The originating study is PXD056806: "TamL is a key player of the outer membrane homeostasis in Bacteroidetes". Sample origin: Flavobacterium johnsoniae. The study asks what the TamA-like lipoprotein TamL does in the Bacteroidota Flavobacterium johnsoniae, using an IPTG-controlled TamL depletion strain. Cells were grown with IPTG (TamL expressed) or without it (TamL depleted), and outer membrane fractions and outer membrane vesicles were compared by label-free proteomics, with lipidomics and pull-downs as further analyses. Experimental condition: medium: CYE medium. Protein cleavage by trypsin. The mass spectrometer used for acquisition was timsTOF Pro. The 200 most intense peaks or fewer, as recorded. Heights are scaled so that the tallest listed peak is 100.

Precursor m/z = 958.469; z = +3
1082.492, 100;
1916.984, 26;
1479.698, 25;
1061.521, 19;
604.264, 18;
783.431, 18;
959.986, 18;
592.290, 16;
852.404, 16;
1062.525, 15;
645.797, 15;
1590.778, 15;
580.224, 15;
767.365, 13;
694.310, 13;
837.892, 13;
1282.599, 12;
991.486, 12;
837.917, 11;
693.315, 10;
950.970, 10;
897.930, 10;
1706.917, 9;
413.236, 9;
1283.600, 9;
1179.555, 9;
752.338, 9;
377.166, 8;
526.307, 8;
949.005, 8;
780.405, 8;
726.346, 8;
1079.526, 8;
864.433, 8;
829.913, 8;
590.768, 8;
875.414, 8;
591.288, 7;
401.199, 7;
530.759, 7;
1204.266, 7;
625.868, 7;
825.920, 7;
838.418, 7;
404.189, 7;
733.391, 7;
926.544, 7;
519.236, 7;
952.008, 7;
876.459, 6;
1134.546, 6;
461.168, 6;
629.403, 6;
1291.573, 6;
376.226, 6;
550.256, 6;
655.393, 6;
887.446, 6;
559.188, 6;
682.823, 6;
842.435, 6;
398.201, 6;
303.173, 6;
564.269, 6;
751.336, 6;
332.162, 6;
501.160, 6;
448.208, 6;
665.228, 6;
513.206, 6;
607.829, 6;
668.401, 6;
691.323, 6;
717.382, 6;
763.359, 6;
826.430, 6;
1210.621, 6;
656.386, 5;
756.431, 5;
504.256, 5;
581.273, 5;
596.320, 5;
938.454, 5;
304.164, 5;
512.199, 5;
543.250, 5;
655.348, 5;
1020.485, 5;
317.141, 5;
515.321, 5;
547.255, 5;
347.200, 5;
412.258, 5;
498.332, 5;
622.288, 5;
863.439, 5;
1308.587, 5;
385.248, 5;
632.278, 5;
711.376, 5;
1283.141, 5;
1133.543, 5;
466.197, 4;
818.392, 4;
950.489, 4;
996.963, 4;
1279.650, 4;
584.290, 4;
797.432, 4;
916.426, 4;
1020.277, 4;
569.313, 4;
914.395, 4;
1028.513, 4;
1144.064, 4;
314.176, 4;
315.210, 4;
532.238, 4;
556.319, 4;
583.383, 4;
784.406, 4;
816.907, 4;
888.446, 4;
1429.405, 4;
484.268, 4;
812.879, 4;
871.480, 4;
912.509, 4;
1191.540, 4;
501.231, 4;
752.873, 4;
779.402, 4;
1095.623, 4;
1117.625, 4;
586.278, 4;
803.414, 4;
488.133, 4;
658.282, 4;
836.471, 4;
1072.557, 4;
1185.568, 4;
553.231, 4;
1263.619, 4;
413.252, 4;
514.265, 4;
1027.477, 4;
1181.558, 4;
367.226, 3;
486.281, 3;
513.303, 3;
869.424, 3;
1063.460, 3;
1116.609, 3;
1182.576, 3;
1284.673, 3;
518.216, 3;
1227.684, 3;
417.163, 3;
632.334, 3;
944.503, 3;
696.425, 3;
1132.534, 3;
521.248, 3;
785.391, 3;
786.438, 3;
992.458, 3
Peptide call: TAEDYLGQTVTEAVITVPAYFNDAQ(deam)R
Match confidence: about even
Other candidates: TAEDYLGQTVTEAVITVPAYFN(deam)DAQR (about even)
The site of the modification is ambiguous.
Protein match: Chaperone protein DnaK (dnaK, A5FGL1) | Protein positions: 124-149 | Measured neutral mass: 2872.385 Da
Peaks accounted for (top candidate): 304.164 y2, 332.162 internal PAY, 417.163 b4, 580.224 b5, 591.288 y10²⁺, 604.264 y5, 693.315 b6, 751.336 y6, 914.395 y7, 1082.492 y9, 1179.555 b11, 1181.558 y10, 1282.599 y11, 1283.600 y11+i, 1291.573 b12-NH3, 1308.587 b12